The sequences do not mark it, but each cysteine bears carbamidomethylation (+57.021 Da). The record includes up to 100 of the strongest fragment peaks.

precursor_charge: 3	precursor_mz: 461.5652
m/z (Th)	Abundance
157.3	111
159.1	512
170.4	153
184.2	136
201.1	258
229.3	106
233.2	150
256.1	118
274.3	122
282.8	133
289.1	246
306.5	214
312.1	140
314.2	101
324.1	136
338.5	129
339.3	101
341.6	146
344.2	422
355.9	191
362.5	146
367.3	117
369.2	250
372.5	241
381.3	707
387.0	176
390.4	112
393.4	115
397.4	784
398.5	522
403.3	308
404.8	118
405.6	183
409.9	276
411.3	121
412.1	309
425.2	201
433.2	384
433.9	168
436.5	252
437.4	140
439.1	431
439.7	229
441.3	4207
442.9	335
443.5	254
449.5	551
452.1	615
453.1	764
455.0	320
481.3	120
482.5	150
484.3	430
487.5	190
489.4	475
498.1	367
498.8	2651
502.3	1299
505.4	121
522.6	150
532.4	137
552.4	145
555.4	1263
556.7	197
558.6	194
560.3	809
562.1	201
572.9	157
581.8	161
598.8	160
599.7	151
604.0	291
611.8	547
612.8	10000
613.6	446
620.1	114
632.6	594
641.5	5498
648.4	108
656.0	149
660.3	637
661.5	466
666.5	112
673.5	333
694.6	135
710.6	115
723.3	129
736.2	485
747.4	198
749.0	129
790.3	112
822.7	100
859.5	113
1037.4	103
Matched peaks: b4-H2O = 369.2; y7^2 = 441.3; b5-H2O = 484.3; y3 = 489.4; y8^2 = 498.8; b5 = 502.3; y9^2 = 555.4; y4 = 560.3; y10^2 = 612.8; y11^2 = 641.5; y5 = 673.5
Candidate: TGDLDAHIAWQR
Assignment confidence: very high
Mods: none; Mass error: -0.1 ppm; Cleavages seen: 8 of 11; Neutral mass: 1381.674 Da; Stretches of unproven order: A6-H7, W10-R12

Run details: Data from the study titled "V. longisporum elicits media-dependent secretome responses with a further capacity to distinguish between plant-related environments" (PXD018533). The material is from Verticillium longisporum. Conditions of this sample: strain: Vl43; material: culture supernatant (exoproteome); medium: simulated xylem medium; time: 4 days in test medium after 4 days pre-culture. Protease: trypsin. Recorded with CID fragmentation (instrument: LTQ Orbitrap Velos). The fragment scans are low resolution (about ±0.5 m/z).